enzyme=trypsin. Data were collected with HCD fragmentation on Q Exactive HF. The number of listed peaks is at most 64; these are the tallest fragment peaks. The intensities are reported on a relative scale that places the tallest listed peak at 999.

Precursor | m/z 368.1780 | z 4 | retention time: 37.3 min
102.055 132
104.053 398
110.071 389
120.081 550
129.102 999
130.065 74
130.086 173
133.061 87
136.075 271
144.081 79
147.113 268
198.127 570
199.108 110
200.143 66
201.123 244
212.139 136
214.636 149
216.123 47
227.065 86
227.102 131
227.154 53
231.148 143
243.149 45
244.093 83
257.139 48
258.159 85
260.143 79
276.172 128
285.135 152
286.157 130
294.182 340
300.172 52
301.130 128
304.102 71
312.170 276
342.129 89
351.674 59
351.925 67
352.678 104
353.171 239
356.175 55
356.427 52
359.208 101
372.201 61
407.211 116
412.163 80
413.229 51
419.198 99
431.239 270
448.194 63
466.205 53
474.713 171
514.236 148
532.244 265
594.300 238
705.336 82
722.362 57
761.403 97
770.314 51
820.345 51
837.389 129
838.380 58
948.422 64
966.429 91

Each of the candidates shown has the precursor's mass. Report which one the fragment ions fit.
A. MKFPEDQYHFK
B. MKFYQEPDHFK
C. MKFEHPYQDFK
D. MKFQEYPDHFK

Candidate A.

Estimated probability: 99%
Peak assignments: y1 +K 147.113, y2 +F 294.182, y3 +H 431.239, y3^2+ 216.123, y4 +Y 594.300, y5 +Q 722.362, y6 +D 837.389, y6^2+ 419.198, y7 +E 966.429, y8^2+ +P 532.244, b2 +MK 260.143, b3 +F 407.211, y1-H2O 129.102, y1-NH3 130.086, y2-H2O 276.172, y3-H2O 413.229, y5-NH3 705.336, y5-NH3^2+ 353.171, y7-H2O 948.422, y7-H2O^2+ 474.713, internal PE-CO 199.108, internal PE 227.102, internal DQ 244.093, internal HF-CO 257.139, internal HF 285.135, internal YH 301.130, internal PED 342.129, internal YHF 448.194, internal PEDQYH 770.314, immonium E 102.055, immonium M 104.053, immonium H 110.071, immonium F 120.081, immonium Y 136.075